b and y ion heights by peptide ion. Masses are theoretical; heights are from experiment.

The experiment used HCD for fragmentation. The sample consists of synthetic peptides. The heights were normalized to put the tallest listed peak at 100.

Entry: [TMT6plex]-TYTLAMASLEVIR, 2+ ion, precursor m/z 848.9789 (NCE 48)
175.119 [100] "y1", 288.203 [16] "y2", 331.218 [69] "b1",
387.271 [29] "y3", 494.281 [40] "b2", 595.329 [54] "b3",
629.398 [4] "y5", 708.413 [45] "b4", 716.430 [4] "y6",
779.450 [69] "b5", 787.467 [5] "y7", 910.491 [17] "b6",
918.508 [3] "y8", 981.528 [7] "b7", 989.545 [5] "y9",
1068.560 [4] "b8", 1102.629 [3] "y10"

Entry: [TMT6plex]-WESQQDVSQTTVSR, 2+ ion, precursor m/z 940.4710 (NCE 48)
175.119 [100] "y1", 262.151 [27] "y2", 361.219 [18] "y3",
416.250 [80] "b1", 462.267 [18] "y4", 545.292 [99] "b2",
563.315 [11] "y5", 632.324 [37] "b3", 691.373 [4] "y6",
760.383 [36] "b4", 778.405 [10] "y7", 877.474 [24] "y8",
888.441 [10] "b5", 992.501 [3] "y9", 1003.468 [51] "b6",
1102.537 [4] "b7", 1120.559 [2] "y10"

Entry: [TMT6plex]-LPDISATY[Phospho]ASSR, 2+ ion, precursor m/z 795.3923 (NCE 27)
175.119 [8] "y1", 262.151 [4] "y2", 343.254 [100] "b1",
349.183 [2] "y3", 420.220 [2] "y4", 555.334 [36] "b3",
624.269 [7] "y11++", 663.250 [1] "y5", 668.418 [9] "b4",
764.297 [1] "y6", 826.487 [2] "b6", 835.335 [3] "y7",
922.367 [9] "y8", 1035.451 [24] "y9", 1150.478 [2] "y10",
1241.602 [2] "b9", 1247.530 [57] "y11", 1328.634 [2] "b10",
1415.666 [2] "b11"

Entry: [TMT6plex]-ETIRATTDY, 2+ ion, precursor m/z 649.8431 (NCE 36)
182.081 [8] "y1", 297.108 [8] "y2", 359.213 [13] "b1",
365.226 [13] "b4++", 398.156 [2] "y3", 400.745 [2] "b5++",
451.269 [3] "b6++", 460.260 [17] "b2", 501.793 [7] "b7++",
559.306 [100] "b8++", 573.345 [16] "b3", 726.342 [2] "y6",
729.446 [1] "b4", 839.426 [4] "y7", 940.473 [12] "y8"

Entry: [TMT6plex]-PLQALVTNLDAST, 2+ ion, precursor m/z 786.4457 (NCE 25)
120.066 [2] "y1", 207.098 [7] "y2", 278.135 [2] "y3",
393.162 [3] "y4", 440.307 [4] "b2", 506.246 [3] "y5",
568.366 [8] "b3", 721.336 [5] "y7", 752.487 [40] "b5",
851.555 [100] "b6", 952.603 [26] "b7", 1066.646 [17] "b8",
1179.730 [14] "b9", 1294.757 [13] "b10", 1365.794 [12] "b11"

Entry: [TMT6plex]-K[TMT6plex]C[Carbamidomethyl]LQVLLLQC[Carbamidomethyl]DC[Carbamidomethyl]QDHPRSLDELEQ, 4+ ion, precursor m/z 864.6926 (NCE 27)
147.076 [100] "y1", 276.119 [30] "y2", 494.804 [20] "b4++",
544.339 [30] "b5++", 600.881 [40] "b6++", 612.304 [30] "y10++",
657.423 [40] "b7++", 713.965 [30] "b8++", 777.994 [30] "b9++",
790.743 [70] "b15+++", 813.862 [30] "y13++", 915.523 [30] "b11++",
941.833 [10] "b19+++", 980.175 [40] "b20+++", 1023.189 [50] "b21+++",
1060.884 [50] "b22+++", 1086.543 [40] "y9", 1103.898 [80] "b23+++",
1117.081 [30] "b14++"